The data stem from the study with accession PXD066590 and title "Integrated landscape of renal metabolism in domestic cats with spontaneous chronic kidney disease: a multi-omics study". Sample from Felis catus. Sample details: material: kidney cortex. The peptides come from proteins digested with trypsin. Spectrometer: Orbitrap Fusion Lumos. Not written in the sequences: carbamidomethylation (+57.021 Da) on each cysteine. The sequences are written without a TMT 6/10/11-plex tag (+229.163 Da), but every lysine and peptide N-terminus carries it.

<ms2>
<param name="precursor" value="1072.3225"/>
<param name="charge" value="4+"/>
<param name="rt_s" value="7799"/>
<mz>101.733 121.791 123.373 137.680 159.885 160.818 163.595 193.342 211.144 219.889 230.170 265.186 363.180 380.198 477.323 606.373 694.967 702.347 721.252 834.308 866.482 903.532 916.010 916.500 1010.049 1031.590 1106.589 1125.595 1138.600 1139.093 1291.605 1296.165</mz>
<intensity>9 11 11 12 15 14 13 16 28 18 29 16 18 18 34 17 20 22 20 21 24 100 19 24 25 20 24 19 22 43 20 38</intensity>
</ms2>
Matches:
1. DLEDLGGM[Oxidation]KPTVVTSSGNPSEPLLSQQQPSLETK (60%)
Observed mass: 4285.261 Da
Annotated peaks: {"230.170": "whole tag", "477.323": "y2", "606.373": "y3", "702.347": "b4", "903.532": "y6", "1031.590": "y7", "1138.600": "b18 2+", "1139.093": "b18 2+ isotope"}